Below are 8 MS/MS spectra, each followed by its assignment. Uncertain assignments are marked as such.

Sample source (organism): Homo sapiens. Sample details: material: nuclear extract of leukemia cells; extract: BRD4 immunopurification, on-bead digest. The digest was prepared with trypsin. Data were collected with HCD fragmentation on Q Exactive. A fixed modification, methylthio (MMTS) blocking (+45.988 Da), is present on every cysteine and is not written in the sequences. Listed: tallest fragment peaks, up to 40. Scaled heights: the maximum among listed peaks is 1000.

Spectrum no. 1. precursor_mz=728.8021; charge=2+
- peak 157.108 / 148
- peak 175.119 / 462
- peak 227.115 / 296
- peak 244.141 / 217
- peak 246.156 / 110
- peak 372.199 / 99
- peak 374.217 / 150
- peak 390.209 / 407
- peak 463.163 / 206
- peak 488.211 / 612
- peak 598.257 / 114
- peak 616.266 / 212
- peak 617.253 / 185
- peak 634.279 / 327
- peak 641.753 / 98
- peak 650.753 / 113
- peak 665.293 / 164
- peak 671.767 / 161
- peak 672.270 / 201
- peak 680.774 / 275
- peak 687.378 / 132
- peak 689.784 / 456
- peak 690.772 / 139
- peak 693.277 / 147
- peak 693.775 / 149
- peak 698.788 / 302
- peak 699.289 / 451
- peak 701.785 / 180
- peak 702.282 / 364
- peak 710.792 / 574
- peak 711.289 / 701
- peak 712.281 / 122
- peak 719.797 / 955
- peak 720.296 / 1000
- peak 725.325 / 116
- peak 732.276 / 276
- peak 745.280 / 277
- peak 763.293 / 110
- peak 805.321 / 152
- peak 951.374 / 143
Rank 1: SREDEDALEQAR + a calcium ion in place of two protons (+37.947 Da) (site open) 90%
Matched peaks: y1 at 175.119; y2 at 246.156; y3 at 374.217; y6 at 725.325; b2 at 244.141; b4 at 488.211; b5 at 617.253; b6 at 732.276; b11++ at 641.753; y1-H2O at 157.108; b2-NH3 at 227.115; p-H2O++ at 719.797; p-NH3++ at 720.296

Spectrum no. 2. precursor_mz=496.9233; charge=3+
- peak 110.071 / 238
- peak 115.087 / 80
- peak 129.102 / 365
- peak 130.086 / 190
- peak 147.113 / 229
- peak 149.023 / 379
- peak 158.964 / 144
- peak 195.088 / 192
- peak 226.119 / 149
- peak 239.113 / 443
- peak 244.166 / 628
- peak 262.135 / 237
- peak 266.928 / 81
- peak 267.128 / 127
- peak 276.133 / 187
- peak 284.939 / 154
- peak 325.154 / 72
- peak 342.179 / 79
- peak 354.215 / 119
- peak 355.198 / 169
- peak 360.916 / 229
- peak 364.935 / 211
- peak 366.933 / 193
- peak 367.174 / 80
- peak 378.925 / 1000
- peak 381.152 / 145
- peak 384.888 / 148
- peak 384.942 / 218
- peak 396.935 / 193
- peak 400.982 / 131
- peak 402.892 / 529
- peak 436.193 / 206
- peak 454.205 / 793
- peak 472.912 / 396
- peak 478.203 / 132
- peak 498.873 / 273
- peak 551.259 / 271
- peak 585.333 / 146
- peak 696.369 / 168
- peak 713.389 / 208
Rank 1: THQSPPQQNVQPK 99%
Monoisotopic mass: 1487.7481 Da
Specificity: one end was not made by the enzyme
Residues whose order the peaks leave open: T1-H2, P6-Q7, N9-Q11
Matched peaks: y1 at 147.113; y2 at 244.166; y5 at 585.333; y6 at 713.389; b2 at 239.113; b3 at 367.174; b4 at 454.205; b5 at 551.259; b5++ at 276.133; y1-H2O at 129.102; y1-NH3 at 130.086; y3-H2O at 354.215; y3-NH3 at 355.198; y6-NH3 at 696.369; b4-H2O at 436.193; b5-H2O++ at 267.128; internal PQ at 226.119; internal QNV at 342.179; Imm-H at 110.071

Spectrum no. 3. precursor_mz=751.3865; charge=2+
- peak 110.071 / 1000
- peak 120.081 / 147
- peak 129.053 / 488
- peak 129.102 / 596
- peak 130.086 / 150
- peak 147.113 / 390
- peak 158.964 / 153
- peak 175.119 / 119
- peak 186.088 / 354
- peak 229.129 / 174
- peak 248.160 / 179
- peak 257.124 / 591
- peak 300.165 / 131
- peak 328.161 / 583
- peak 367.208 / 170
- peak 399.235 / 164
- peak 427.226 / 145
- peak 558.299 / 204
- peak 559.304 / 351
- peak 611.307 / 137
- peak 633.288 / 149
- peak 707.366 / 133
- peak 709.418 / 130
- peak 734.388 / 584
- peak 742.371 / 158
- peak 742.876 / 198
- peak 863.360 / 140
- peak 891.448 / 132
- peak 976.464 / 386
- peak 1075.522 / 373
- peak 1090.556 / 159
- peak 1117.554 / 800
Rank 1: AGGAAVVITEPEHTK with a sodium ion in place of a proton (+21.982 Da); the site is not settled 90%
Matched peaks: y1 at 147.113; y2 at 248.160; y5 at 611.307; y8 at 976.464; y9 at 1075.522; b3 at 186.088; b4 at 257.124; b5 at 328.161; b6 at 427.226; b10 at 891.448; b12 at 1117.554; y1-H2O at 129.102; y1-NH3 at 130.086; y3-H2O at 367.208; y14-NH3++ at 707.366; a4 at 229.129; a5 at 300.165; a6 at 399.235; p-H2O++ at 742.371; p-NH3++ at 742.876; Imm-H at 110.071

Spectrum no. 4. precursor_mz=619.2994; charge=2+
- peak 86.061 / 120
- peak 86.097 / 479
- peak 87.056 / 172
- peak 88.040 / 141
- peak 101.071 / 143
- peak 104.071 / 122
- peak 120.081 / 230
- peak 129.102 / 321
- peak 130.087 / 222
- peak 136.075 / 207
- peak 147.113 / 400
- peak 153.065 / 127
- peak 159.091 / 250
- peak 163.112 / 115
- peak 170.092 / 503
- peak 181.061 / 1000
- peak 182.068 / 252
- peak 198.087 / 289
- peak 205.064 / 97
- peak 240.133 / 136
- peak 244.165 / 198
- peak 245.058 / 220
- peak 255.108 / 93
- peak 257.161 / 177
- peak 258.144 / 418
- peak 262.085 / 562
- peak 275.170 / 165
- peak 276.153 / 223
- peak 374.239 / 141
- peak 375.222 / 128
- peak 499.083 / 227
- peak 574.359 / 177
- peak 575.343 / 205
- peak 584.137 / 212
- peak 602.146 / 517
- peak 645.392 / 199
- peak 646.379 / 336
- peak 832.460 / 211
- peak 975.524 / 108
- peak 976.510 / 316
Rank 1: NM[+15.9949]GSWASLVQ[+0.9840]K 25% / anything else 75%
Matched peaks: y1 at 147.113; y2 at 276.153; y3 at 375.222; y5 at 575.343; y6 at 646.379; y7 at 832.460; y9 at 976.510; b2 at 262.085; y1-H2O at 129.102; y1-NH3 at 130.087; y2-H2O at 258.144; b2-CH4SO at 198.087; b2-NH3 at 245.058; b3-CH4SO at 255.108; a1 at 87.056; Imm-L/I at 86.097; Imm-W at 159.091

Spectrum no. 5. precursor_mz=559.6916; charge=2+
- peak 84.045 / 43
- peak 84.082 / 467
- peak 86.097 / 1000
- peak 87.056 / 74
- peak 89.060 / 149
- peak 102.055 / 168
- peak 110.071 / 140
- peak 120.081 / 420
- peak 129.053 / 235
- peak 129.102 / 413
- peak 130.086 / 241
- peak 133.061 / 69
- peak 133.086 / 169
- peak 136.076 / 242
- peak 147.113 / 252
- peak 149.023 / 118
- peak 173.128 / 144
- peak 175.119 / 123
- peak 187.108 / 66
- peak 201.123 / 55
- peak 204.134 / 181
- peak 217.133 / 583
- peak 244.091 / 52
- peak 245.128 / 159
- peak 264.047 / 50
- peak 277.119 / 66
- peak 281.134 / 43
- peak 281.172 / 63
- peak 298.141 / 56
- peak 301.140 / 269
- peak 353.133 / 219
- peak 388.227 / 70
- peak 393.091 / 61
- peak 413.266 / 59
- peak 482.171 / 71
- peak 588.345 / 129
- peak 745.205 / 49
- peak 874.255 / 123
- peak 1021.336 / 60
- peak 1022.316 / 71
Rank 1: PFECQDCGK 85% / anything else 15%
Monoisotopic mass: 1117.3701 Da
Residues whose order the peaks leave open: P1-F2, E3-D6
Matched peaks: y1 at 147.113; y2 at 204.134; y3 at 353.133; y7 at 874.255; b2 at 245.128; y1-H2O at 129.102; y1-NH3 at 130.086; y2-NH3 at 187.108; a2 at 217.133; internal CQD at 393.091; Imm-E-H2O at 84.045; Imm-K-NH3 at 84.082; Imm-E at 102.055; Imm-F at 120.081

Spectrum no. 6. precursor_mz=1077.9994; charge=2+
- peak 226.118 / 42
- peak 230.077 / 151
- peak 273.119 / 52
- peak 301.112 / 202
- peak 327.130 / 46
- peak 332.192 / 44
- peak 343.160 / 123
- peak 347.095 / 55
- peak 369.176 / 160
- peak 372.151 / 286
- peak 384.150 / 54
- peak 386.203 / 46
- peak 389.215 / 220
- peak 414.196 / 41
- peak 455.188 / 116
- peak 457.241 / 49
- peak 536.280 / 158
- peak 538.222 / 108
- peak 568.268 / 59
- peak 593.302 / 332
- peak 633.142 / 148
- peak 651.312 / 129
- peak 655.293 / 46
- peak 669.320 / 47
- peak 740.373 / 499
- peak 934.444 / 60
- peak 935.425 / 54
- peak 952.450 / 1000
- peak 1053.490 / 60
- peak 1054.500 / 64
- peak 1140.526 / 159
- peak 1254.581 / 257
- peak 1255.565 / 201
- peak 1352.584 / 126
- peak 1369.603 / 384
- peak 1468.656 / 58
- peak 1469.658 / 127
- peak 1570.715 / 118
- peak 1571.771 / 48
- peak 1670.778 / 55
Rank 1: IGGDAATTVNN[+0.9840]STPDFGFGGQK 55% / IGGDAATTVN[+0.9840]NSTPDFGFGGQK 40%
The peaks do not settle the modification site.
Matched peaks (top candidate): y3 at 332.192; y4 at 389.215; y5 at 536.280; y6 at 593.302; y7 at 740.373; y9 at 952.450; y10 at 1053.490; y11 at 1140.526; y12 at 1255.565; y13 at 1369.603; y14 at 1468.656; y16 at 1670.778; b4 at 343.160; b5 at 414.196; y9-H2O at 934.444; y9-NH3 at 935.425; y13-NH3 at 1352.584; b7-H2O at 568.268; b8-H2O at 669.320; a5 at 386.203; internal NN[+0.9840] at 230.077; internal GGDA at 301.112; y10 13C at 1054.500

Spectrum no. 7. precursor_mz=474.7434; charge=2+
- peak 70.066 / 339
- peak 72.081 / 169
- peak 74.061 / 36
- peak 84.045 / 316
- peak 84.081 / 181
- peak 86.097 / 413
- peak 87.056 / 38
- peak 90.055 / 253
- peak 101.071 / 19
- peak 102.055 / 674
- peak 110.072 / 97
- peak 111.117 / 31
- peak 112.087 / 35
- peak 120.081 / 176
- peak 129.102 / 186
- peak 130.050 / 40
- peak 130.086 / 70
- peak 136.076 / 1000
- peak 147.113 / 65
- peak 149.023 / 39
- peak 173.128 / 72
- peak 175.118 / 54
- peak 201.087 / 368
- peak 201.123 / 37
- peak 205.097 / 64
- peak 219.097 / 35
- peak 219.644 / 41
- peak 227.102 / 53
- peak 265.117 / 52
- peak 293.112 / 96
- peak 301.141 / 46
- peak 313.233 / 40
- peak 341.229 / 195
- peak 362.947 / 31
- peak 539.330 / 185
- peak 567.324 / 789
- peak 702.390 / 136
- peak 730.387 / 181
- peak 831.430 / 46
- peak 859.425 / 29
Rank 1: RLAPEYEA 98%
Monoisotopic mass: 947.4712 Da
Specificity: one end was not made by the enzyme
Residues whose order the peaks leave open: R1-A3
Matched peaks: y1 at 90.055; y2 at 219.097; b3 at 341.229; b4++ at 219.644; b5 at 567.324; b6 at 730.387; b7 at 859.425; y2-H2O at 201.087; a3 at 313.233; a5 at 539.330; a6 at 702.390; a7 at 831.430; internal PE at 227.102; internal EY-CO at 265.117; internal EY at 293.112; Imm-P at 70.066; Imm-E-H2O at 84.045; Imm-L/I at 86.097; Imm-E at 102.055; Imm-R-NH3 at 112.087; Imm-Y at 136.076

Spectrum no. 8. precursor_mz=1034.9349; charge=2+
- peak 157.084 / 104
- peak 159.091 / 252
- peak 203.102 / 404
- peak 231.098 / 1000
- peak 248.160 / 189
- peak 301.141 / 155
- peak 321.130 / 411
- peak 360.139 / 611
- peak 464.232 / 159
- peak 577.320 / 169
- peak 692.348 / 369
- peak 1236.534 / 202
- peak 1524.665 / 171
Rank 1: TEEWGTEDWNEDLSETK 90%
Monoisotopic mass: 2067.8545 Da
Specificity: one end was not made by the enzyme
Residues whose order the peaks leave open: T1-E2, W4-E7, D8-E11, S14-E15, T16-K17
Matched peaks: y2 at 248.160; y4 at 464.232; y5 at 577.320; y6 at 692.348; y10 at 1236.534; b2 at 231.098; b3 at 360.139; a2 at 203.102; Imm-W at 159.091